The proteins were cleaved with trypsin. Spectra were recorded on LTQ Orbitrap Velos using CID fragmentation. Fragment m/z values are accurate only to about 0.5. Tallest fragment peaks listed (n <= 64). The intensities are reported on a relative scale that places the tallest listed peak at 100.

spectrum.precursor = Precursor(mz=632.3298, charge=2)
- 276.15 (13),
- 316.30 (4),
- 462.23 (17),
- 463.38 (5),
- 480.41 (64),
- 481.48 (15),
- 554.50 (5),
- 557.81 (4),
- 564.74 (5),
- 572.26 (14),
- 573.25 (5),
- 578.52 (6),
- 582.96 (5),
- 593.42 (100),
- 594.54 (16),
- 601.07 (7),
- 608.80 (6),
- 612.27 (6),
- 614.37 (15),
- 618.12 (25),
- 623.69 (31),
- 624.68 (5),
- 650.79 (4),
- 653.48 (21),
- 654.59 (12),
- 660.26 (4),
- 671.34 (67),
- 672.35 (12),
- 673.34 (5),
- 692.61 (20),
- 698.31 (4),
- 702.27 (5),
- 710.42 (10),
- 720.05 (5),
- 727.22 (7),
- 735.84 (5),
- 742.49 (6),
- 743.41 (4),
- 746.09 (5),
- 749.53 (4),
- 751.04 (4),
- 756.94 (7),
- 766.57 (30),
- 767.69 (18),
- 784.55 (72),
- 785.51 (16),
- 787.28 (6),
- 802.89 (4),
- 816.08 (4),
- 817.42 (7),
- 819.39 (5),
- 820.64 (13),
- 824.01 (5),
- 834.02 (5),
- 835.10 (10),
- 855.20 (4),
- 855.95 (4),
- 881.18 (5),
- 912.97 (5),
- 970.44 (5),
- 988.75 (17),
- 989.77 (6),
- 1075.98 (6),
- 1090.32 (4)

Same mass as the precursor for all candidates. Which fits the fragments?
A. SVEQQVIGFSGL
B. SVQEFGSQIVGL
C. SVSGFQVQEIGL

Choice A (SVEQQVIGFSGL). b and y ions matched in the spectrum: 11 for A, 3 for B and 1 for C.

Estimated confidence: 99%
Fragment matches:
y6: 593.42
b7: 784.55
b6: 671.34
y5: 480.41
p-18(2+): 623.69
b7-18: 766.57
b6-18: 653.48
y7: 692.61
b7-18 iso1: 767.69
y5-18: 462.23
b9: 988.75
y6 iso1: 594.54
b7 iso1: 785.51
y5 iso1: 481.48
b5: 572.26
y3: 276.15
y8: 820.64
b6 iso1: 672.35
b9 iso1: 989.77
b5 iso1: 573.25
y5-18 iso1: 463.38
b5-18: 554.50
b3: 316.30